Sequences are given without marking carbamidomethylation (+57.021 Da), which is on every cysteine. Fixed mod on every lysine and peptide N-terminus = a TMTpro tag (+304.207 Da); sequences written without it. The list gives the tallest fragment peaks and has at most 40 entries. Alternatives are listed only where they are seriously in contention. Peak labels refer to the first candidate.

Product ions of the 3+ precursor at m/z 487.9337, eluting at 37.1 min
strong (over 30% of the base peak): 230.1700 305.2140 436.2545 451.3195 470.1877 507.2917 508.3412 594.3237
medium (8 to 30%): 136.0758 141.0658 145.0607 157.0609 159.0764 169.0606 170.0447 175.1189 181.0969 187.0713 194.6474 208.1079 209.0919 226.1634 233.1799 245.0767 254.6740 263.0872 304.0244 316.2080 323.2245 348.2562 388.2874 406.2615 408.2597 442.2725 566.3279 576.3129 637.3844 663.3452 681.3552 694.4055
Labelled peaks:
y1 +K 451.3195
y1^2+ 226.1634
y2 +G 508.3412
y2^2+ 254.6740
y3 +E 637.3844
y4 +G 694.4055
b1 +M 436.2545
b2 +A 507.2917
b3 +S 594.3237
b4 +S 681.3552
b3-18 576.3129
b4-18 663.3452
a1 408.2597
a3 566.3279
int(AS-18) 141.0658
int(SG) 145.0607
int(AS) 159.0764
int(GE-18) 169.0606
int(GE) 187.0713
cleaved tag 305.2140
Leading candidate: MASSSGEGK
Certainty: 0.99
Formula: C48[13C]14H106N12[15N]4O21S
Calculated monoisotopic mass: 1460.7790 Da
Explained intensity: 66%
Bond coverage: 8 of 8
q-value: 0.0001
Protein match: NADPH--cytochrome P450 reductase (Por, P00388)
Species: Rattus norvegicus
Precursor neutral mass: 1460.779 Da

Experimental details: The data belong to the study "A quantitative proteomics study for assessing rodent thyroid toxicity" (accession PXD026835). organism=Rattus norvegicus. Sample conditions: strain: Wistar (RjHan:WI), male; material: liver; fraction: 2. The peptides result from digestion with trypsin. The mass spectrometer used was Q Exactive HF, with HCD as the fragmentation method.